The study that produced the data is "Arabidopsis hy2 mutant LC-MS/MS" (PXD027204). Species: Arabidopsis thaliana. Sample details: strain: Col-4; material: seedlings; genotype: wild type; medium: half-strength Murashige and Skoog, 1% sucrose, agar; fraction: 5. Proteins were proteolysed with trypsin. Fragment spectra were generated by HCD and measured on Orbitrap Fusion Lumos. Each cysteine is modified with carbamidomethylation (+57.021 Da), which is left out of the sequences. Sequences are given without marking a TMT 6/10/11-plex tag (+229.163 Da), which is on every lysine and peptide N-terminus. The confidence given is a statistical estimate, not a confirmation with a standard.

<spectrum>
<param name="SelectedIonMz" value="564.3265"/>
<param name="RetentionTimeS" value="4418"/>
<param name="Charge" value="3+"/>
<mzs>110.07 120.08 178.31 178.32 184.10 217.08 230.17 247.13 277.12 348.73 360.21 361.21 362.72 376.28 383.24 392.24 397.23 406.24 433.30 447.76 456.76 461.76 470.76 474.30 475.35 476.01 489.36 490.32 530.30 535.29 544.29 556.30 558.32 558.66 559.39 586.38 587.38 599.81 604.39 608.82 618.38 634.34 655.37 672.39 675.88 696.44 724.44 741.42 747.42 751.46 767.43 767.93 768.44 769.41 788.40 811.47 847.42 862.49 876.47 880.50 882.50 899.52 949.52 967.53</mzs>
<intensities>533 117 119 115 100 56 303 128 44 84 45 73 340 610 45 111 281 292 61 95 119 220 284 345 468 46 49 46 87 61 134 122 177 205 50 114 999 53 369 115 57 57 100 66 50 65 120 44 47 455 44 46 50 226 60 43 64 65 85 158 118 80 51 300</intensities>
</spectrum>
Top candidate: MLLHSEFEVK - 99%
Modifications: only the fixed ones
Elemental formula: C72[13C]8H129N15[15N]2O20S
Intensity explained: 75%
Bonds covered: 9 of 9
Neutral mass: 1689.958 Da
Ions assigned:
587.38  b3
376.28  y1
110.07  imm. H
475.35  y2
751.46  y4
604.39  y3
474.30  b2
362.72  b4^2
230.17  cleaved tag
967.53  y6
406.24  b5^2
470.76  b6^2
397.23  b5-H2O^2
461.76  b6-H2O^2
558.66  precursor-H2O^3 iso1
558.32  precursor-H2O^3
880.50  y5
544.29  b7^2
724.44  b4
120.08  imm. F
608.82  b8^2
586.38  y3-H2O
361.21  b1
862.49  y5-H2O
696.44  a4
535.29  b7-H2O^2
217.08  internal SE
599.81  b8-H2O^2
949.52  y6-H2O
559.39  a3
277.12  internal EF
811.47  b5